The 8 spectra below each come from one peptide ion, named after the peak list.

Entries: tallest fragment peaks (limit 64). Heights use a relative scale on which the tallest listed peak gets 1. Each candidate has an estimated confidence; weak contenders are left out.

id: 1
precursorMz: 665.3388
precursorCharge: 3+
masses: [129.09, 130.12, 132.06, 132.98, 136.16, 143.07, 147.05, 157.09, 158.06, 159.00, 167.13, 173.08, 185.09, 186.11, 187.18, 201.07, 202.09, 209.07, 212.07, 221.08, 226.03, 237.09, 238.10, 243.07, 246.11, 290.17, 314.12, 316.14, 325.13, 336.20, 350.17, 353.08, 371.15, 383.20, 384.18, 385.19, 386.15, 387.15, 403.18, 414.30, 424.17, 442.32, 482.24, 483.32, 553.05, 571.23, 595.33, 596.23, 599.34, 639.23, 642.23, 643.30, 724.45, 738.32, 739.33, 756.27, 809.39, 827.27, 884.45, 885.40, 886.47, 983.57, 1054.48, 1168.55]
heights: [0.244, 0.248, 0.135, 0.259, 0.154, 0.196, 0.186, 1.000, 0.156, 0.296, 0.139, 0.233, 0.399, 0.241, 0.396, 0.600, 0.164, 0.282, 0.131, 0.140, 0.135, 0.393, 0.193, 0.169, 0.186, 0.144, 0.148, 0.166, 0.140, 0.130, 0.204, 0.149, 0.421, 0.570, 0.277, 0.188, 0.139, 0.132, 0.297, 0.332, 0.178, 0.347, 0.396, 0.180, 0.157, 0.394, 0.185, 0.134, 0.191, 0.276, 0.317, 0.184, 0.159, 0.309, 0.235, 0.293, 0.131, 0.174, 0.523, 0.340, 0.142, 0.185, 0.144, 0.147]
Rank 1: ALPSADAEANAVC[Carbamidomethyl]EIVHVK
ID confidence: confident, 99%
Mods: carbamidomethylation on C13; Mass error: +0.3 ppm; Share of listed intensity explained: 32%; Taxon: Rattus norvegicus; Precursor neutral mass: 1992.995 Da; Residues the ladder does not order: A1-L2, P3-A9
Assignments: [(129.09, "y1-H2O"), (130.12, "y1-NH3"), (147.05, "y1"), (157.09, "a2"), (167.13, "b2-H2O"), (185.09, "b2"), (246.11, "y2"), (383.20, "y3"), (482.24, "y4"), (595.33, "y5"), (724.45, "y6"), (884.45, "y7"), (885.40, "y7 13C"), (983.57, "y8"), (1054.48, "y9"), (1168.55, "y10")]

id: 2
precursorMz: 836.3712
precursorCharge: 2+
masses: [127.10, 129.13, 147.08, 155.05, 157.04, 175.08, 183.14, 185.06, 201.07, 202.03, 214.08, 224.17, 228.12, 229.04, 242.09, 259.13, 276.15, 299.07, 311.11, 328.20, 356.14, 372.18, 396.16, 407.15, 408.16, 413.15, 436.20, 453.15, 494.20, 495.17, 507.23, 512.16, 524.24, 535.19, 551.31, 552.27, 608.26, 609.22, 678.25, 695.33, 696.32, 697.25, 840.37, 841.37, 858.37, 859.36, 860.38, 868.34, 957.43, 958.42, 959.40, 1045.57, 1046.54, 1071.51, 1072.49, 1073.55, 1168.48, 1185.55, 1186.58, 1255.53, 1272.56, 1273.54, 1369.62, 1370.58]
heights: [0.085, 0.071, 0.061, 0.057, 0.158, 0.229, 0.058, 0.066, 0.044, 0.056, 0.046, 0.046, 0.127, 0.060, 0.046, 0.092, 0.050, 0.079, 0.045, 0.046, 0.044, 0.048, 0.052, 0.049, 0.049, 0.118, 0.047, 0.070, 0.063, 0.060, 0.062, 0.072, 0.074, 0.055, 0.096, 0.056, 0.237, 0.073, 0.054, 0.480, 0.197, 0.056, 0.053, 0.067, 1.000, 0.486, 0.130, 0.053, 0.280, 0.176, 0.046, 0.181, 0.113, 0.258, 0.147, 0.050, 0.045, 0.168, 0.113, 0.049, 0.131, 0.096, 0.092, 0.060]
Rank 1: SSAGPSNNVYSGGSMTR
ID confidence: confident, 99%
Mods: none; Mass error: -2.4 ppm; Share of listed intensity explained: 70%; Taxon: Rattus norvegicus; Precursor neutral mass: 1670.728 Da; Residues the ladder does not order: S1-G4, T16-R17
Assignments: [(147.08, "a2"), (157.04, "b2-H2O"), (175.08, "b2 or y1"), (228.12, "b3-H2O"), (259.13, "y2-NH3"), (276.15, "y2"), (372.18, "a5"), (407.15, "y3"), (494.20, "y4"), (551.31, "y5"), (608.26, "y6"), (609.22, "y6 13C"), (678.25, "y7-NH3"), (695.33, "y7"), (696.32, "y7 13C"), (840.37, "y8-H2O"), (841.37, "y8-NH3"), (858.37, "y8"), (859.36, "y8 13C"), (957.43, "y9"), (958.42, "y9 13C"), (1071.51, "y10"), (1072.49, "y10 13C"), (1168.48, "y11-NH3"), (1185.55, "y11"), (1186.58, "y11 13C"), (1255.53, "y12-NH3"), (1272.56, "y12"), (1273.54, "y12 13C"), (1369.62, "y13"), (1370.58, "y13 13C")]

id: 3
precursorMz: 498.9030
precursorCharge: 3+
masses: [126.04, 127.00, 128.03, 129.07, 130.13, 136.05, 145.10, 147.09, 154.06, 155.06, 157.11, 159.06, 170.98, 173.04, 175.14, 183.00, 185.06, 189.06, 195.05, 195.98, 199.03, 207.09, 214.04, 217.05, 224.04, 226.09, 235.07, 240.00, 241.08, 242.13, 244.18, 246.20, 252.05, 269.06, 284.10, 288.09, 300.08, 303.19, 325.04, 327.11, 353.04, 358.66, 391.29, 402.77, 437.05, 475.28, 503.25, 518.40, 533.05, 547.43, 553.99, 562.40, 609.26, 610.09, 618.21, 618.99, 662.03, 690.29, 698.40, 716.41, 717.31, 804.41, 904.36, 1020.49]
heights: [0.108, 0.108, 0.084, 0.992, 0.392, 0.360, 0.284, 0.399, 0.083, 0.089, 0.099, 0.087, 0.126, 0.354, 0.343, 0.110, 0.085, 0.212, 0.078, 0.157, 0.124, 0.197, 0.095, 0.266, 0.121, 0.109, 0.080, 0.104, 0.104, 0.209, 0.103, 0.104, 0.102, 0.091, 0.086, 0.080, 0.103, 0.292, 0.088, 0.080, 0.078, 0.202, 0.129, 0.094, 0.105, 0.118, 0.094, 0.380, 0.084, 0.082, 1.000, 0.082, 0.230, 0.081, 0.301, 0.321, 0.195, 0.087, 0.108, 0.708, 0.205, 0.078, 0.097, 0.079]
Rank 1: DGSEAYRPGSTAQR
ID confidence: confident, 99%
Mods: none; Mass error: +0.9 ppm; Share of listed intensity explained: 47%; Taxon: Rattus norvegicus; Precursor neutral mass: 1493.687 Da; Residues the ladder does not order: P8-G9, T11-A12
Assignments: [(136.05, "immonium Y"), (145.10, "a2"), (155.06, "b2-H2O"), (157.11, "y1-H2O"), (173.04, "b2"), (175.14, "y1"), (195.05, "b4 2+"), (242.13, "b3-H2O"), (303.19, "y2"), (358.66, "y7 2+"), (437.05, "y8 2+"), (475.28, "y4"), (518.40, "y9 2+"), (553.99, "y10 2+"), (562.40, "y5"), (618.21, "y11 2+"), (662.03, "y12 2+"), (690.29, "y13 2+"), (698.40, "y7-H2O"), (716.41, "y7"), (717.31, "y7 13C"), (1020.49, "b10")]

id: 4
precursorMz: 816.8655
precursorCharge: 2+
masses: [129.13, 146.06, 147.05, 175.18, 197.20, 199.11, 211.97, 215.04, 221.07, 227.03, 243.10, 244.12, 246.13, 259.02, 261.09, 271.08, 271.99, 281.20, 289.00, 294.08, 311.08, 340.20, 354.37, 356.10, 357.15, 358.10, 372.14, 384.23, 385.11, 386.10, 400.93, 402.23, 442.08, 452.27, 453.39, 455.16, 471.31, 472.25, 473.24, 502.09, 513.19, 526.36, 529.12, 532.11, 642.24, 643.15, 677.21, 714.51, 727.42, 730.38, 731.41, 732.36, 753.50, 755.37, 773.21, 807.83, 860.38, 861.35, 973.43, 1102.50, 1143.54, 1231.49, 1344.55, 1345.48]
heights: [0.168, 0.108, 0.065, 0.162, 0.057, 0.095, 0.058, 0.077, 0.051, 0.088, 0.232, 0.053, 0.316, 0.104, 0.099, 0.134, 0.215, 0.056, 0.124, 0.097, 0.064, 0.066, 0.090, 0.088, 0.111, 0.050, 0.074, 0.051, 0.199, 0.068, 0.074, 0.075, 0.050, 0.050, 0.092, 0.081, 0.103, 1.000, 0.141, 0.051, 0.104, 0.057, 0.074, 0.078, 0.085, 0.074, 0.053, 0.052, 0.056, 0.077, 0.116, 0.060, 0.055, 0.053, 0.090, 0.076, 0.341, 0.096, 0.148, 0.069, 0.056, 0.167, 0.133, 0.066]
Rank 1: QC[Carbamidomethyl]LEELSGEDPEAR
ID confidence: confident, 99%
Mods: carbamidomethylation on C2; Mass error: +4.1 ppm; Share of listed intensity explained: 59%; Taxon: Rattus norvegicus; Precursor neutral mass: 1631.716 Da; Residues the ladder does not order: Q1-C2, S7-D10, P11-E12
Assignments: [(175.18, "y1"), (246.13, "y2"), (261.09, "a2"), (271.08, "b2-H2O"), (271.99, "b2-NH3"), (289.00, "b2"), (357.15, "y3-H2O"), (384.23, "b3-H2O"), (385.11, "b3-NH3"), (386.10, "b3-NH3 13C"), (402.23, "b3"), (455.16, "y4-NH3"), (472.25, "y4"), (473.24, "y4 13C"), (513.19, "b4-H2O"), (642.24, "b5-H2O"), (773.21, "b6 or y7"), (807.83, "precursor-H2O 2+"), (860.38, "y8"), (861.35, "y8 13C"), (973.43, "y9"), (1102.50, "y10"), (1143.54, "b10-H2O"), (1231.49, "y11"), (1344.55, "y12"), (1345.48, "y12 13C")]

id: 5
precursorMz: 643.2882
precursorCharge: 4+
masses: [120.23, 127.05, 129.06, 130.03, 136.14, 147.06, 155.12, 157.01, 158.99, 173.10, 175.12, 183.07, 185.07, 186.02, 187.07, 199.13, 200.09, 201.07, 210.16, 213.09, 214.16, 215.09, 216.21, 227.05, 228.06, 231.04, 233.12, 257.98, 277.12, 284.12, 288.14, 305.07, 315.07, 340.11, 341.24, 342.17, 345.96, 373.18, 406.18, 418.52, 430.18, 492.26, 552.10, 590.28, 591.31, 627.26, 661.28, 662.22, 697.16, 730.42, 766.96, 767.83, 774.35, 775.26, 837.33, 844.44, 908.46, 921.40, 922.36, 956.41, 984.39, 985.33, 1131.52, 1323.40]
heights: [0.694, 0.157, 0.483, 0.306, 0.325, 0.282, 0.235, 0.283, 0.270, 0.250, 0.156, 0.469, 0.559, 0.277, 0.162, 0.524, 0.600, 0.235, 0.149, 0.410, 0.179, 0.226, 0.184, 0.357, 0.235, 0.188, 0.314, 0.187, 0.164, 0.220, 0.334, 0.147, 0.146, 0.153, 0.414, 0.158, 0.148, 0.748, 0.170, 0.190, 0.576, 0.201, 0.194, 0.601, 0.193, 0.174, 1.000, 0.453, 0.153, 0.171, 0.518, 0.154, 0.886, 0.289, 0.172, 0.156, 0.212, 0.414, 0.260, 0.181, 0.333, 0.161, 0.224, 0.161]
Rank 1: QVTC[Carbamidomethyl]LHDFFGDDDVFIAC[Carbamidomethyl]GPEK
ID confidence: probable, 90%
Mods: carbamidomethylation on C4 and carbamidomethylation on C18; Mass error: -0.6 ppm; Share of listed intensity explained: 44%; Taxon: Rattus norvegicus; Precursor neutral mass: 2569.124 Da; Residues the ladder does not order: Q1-V14, P20-E21
Assignments: [(120.23, "immonium F"), (129.06, "y1-H2O"), (147.06, "y1"), (200.09, "a2"), (210.16, "b2-H2O"), (373.18, "y3"), (430.18, "y4"), (590.28, "y5"), (591.31, "y5 13C"), (661.28, "y6"), (662.22, "y6 13C"), (766.96, "b13-H2O 2+"), (774.35, "y7"), (775.26, "y7 13C"), (837.33, "b7-NH3"), (921.40, "y8"), (922.36, "y8 13C"), (1131.52, "b9-NH3")]

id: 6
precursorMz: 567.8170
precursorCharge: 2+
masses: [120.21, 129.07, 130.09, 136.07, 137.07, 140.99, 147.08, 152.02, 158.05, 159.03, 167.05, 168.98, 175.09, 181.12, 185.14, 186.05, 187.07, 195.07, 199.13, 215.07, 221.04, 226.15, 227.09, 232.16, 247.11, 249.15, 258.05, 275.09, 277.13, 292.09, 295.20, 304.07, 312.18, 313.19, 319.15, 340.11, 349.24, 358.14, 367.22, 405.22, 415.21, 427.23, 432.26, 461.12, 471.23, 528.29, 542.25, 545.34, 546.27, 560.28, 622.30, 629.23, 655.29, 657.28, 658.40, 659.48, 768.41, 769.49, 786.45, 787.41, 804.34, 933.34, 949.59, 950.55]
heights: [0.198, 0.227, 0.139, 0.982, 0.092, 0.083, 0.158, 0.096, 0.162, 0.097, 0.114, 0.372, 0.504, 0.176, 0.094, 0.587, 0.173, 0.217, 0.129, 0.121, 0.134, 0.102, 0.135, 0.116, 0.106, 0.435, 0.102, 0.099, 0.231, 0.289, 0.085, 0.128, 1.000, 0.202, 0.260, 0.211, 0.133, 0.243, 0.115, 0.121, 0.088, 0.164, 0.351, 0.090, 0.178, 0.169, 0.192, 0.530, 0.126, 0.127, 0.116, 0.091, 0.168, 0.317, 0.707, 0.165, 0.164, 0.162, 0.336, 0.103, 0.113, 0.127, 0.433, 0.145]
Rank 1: GQYQLLLSGR
ID confidence: confident, 99%
Mods: none; Mass error: +0.1 ppm; Share of listed intensity explained: 46%; Precursor neutral mass: 1133.619 Da; Residues the ladder does not order: G1-Q2
Assignments: [(136.07, "immonium Y"), (158.05, "a2 or y1-NH3"), (168.98, "b2-NH3"), (175.09, "y1"), (186.05, "b2"), (215.07, "y2-NH3"), (232.16, "y2"), (319.15, "y3"), (349.24, "b3"), (415.21, "y4-NH3"), (432.26, "y4"), (528.29, "y5-NH3"), (545.34, "y5"), (546.27, "y5 13C"), (658.40, "y6"), (659.48, "y6 13C"), (768.41, "y7-H2O"), (786.45, "y7"), (787.41, "y7 13C"), (949.59, "y8"), (950.55, "y8 13C")]

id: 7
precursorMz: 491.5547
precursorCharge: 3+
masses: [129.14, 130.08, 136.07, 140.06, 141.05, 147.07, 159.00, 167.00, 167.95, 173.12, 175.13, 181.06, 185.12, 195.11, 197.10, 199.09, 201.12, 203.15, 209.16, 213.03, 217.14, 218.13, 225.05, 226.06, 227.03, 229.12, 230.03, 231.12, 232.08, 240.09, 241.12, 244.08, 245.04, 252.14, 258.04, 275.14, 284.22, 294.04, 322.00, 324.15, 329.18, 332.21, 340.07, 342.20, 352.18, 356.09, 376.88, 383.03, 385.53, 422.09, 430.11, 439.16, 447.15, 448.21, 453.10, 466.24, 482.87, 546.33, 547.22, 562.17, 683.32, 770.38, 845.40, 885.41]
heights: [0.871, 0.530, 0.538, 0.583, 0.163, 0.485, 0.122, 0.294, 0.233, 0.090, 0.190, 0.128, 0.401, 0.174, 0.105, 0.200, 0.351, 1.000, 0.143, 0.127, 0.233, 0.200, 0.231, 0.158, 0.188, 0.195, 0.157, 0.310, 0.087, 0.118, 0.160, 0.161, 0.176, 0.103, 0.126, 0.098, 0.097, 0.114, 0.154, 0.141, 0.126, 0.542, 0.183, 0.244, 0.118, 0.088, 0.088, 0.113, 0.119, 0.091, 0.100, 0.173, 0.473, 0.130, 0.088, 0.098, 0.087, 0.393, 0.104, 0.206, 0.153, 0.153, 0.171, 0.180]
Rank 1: TEEDLDSHVDGGAK
ID confidence: confident, 99%
Mods: none; Mass error: -0.3 ppm; Share of listed intensity explained: 40%; Taxon: Rattus norvegicus; Precursor neutral mass: 1471.642 Da; Residues the ladder does not order: T1-E2, E3-L5
Assignments: [(129.14, "y1-H2O"), (147.07, "y1"), (201.12, "y2-NH3"), (203.15, "a2"), (218.13, "y2"), (231.12, "b2"), (275.14, "y3"), (332.21, "y4"), (342.20, "y7 2+ or b3-H2O"), (447.15, "y5"), (448.21, "y5 13C"), (546.33, "y6"), (547.22, "y6 13C"), (683.32, "y7"), (770.38, "y8"), (885.41, "y9")]

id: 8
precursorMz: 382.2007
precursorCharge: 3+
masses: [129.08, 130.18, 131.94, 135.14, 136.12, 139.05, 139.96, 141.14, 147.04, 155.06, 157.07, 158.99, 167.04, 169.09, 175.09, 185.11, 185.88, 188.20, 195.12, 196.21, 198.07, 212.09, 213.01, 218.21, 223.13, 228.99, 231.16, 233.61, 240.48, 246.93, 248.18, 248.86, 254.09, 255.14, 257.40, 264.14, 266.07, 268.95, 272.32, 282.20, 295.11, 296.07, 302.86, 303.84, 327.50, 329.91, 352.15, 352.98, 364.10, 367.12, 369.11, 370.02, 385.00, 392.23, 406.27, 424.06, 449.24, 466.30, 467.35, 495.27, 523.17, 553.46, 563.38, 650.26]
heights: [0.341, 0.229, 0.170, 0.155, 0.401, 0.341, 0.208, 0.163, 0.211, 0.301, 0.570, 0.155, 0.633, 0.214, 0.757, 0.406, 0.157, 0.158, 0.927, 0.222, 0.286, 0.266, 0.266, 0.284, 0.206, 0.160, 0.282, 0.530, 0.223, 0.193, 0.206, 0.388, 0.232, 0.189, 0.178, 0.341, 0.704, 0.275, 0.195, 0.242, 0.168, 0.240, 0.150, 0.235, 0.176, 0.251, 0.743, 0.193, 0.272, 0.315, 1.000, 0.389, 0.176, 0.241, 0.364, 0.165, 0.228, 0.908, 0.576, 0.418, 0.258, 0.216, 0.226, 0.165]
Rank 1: HGASAAPSPPPR
ID confidence: confident, 99%
Mods: none; Mass error: +1.5 ppm; Share of listed intensity explained: 33%; Taxon: Rattus norvegicus; Precursor neutral mass: 1143.580 Da; Residues the ladder does not order: H1-G2, S4-A6, P7-S8
Assignments: [(157.07, "y1-H2O"), (167.04, "a2"), (175.09, "y1"), (195.12, "b2"), (248.18, "b6 2+ or b3-H2O"), (266.07, "b3"), (272.32, "y2"), (369.11, "y3"), (449.24, "y4-NH3"), (466.30, "y4"), (495.27, "b6"), (650.26, "y6")]

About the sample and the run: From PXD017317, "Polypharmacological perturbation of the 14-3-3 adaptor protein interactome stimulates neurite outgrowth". The specimen is from Rattus norvegicus. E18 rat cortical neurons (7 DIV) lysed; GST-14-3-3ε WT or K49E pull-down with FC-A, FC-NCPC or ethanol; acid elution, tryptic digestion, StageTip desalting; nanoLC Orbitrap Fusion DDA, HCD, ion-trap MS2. Proteins were proteolysed with trypsin. Run on Orbitrap Fusion. Expect fragment mass errors of up to 0.5 m/z.